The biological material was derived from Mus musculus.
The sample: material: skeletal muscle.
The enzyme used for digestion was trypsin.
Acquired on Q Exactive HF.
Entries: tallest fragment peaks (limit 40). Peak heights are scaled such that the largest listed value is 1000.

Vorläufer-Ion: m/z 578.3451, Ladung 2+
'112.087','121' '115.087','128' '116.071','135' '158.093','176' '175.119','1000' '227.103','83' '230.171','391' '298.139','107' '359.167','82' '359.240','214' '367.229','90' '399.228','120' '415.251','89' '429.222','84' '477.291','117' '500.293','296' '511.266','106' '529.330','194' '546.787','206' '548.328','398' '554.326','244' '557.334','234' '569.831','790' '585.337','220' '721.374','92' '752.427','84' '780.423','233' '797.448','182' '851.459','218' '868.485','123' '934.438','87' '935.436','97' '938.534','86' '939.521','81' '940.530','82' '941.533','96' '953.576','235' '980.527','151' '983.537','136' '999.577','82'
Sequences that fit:
1. (+229.16)-GQRPEAIR - confident
Explained intensity: 57%
Protein: EH domain-containing protein 2 (Ehd2, Q8BH64)
Location: 12-19
Organism: Mus musculus
Residues the ladder does not order: G1-Q2, P4-E5
Identified fragments: 112.087 [immonium R-NH3] | 158.093 [y1-NH3] | 175.119 [y1] | 227.103 [int. PE] | 230.171 [whole tag] | 298.139 [int. PEA] | 359.240 [y3] | 399.228 [b5(2+)] | 415.251 [b2] | 511.266 [int. QRPE] | 554.326 [b3-NH3] | 569.831 [p-NH3(2+)] | 585.337 [y5] | 780.423 [b5-NH3] | 797.448 [b5] | 851.459 [b6-NH3] | 868.485 [b6]